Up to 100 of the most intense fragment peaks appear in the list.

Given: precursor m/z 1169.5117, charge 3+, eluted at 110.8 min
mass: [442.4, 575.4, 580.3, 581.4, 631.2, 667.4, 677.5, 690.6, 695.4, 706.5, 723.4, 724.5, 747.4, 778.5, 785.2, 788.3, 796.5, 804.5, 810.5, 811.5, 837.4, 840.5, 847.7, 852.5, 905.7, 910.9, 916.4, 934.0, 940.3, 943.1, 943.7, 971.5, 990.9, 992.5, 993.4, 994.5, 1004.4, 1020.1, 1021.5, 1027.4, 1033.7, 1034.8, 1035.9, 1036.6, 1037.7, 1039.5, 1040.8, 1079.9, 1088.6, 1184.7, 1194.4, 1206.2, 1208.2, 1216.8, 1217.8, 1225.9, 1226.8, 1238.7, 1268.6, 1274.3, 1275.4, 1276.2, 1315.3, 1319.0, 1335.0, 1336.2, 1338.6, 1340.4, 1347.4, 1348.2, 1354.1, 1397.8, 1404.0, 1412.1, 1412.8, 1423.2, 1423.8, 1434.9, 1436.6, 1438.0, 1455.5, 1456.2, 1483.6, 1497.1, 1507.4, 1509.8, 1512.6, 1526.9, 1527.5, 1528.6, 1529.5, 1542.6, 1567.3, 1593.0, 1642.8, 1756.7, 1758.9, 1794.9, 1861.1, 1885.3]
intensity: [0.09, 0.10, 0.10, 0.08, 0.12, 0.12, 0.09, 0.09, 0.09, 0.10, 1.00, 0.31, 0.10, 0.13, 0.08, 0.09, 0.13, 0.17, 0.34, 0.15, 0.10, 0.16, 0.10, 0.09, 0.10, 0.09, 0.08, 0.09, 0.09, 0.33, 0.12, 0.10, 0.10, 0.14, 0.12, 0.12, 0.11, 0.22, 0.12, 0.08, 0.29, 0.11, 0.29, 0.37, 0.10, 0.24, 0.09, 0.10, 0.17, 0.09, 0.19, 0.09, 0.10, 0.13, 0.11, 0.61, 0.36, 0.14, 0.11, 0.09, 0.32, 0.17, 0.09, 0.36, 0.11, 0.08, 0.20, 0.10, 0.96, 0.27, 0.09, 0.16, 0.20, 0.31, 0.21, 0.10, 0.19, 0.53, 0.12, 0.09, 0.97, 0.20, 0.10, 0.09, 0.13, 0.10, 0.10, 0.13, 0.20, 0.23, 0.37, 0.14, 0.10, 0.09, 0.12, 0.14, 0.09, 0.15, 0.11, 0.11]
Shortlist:
  YGTEFSEGSVNPPASVKDDEGNEMEM[Oxidation]DVIESK (confidence 70%)
  YGTEFSEGSVNPPASVKDDEGNEM[Oxidation]EMDVIESK (confidence 25%)
The site of the modification is ambiguous.
Source protein: Uncharacterized protein (B9G79_07195, A0A1Z3N7B4)
Residues: 118-149
Assigned peaks (first sequence):
575.4  y5
580.3  b5-H2O
837.4  y7
940.3  b9-H2O
943.1  y16(2+)
990.9  b19(2+)
992.5  y17(2+)
1035.9  y18(2+)
1039.5  b10-H2O
1225.9  y22(2+)
1268.6  b12
1275.4  y23(2+)
1319.0  y24(2+)
1340.4  y11
1347.4  y25(2+)
1397.8  y12
1412.1  y26(2+)
1436.6  b14
1455.5  y27(2+)
1528.6  y28(2+)
1756.7  y15

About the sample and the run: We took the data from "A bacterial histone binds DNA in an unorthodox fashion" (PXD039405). The sample: organism: Bdellovibrio bacteriovorus; material: cells; extract: sucrose gradient top fraction (soluble cytosolic proteins); method: LTQ Orbitrap Velos, CID, 120 min stepped gradient. Protein cleavage by trypsin. The peptide ions were fragmented by CID. Fragment tolerance: 0.5 m/z.